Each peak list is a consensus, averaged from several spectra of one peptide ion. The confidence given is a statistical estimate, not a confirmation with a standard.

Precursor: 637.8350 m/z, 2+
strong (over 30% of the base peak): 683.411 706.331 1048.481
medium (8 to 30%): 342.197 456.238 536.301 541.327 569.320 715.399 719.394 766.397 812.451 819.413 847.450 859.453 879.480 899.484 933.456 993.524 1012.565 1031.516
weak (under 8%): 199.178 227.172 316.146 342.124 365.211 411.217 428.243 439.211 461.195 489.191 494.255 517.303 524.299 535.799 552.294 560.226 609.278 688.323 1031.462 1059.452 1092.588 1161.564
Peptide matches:
* LIDNLPDEFAK | 99%
Formula: C58H91N13O19
Theoretical neutral mass: 1273.6554 Da
Share of listed intensity explained: 57%
Bond coverage: 8 of 10
Order not fixed by the main ion series: F9-K11
Assignments: 199.18 a2, 227.17 b2, 342.12 int PDE, 342.20 b3, 365.21 y3, 428.24 a4, 439.21 b4-NH3, 456.24 b4, 489.19 int PDEF, 494.26 y4, 541.33 a5, 552.29 b5-NH3, 560.23 int PDEFA, 569.32 b5, 609.28 y5, 688.32 y6-H2O, 706.33 y6, 819.41 y7, 933.46 y8, 1031.46 y9-NH3, 1048.48 y9, 1161.56 y10

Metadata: The sample was prepared from Zea mays. Fragmentation type: CID.